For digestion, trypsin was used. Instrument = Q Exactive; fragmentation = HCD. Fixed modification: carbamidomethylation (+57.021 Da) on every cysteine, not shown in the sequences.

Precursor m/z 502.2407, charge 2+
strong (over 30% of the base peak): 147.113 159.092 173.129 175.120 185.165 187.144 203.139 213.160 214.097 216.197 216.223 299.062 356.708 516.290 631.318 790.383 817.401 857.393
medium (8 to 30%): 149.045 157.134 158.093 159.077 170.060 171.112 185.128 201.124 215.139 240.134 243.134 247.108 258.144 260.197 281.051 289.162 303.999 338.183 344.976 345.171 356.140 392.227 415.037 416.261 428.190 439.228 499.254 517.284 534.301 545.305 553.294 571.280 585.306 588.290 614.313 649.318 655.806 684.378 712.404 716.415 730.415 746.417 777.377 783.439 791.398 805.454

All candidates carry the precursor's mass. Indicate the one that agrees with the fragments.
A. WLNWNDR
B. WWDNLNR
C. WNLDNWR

B, WWDNLNR.

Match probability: 0.99
Identified fragments: y(1) +R at 175.12 | y(2) +N at 289.16 | y(4) +NL at 516.29 | y(5) +D at 631.32 | y(6) +W at 817.40 | y(1)-17 at 158.09 | a(2) at 345.17 | imm W at 159.09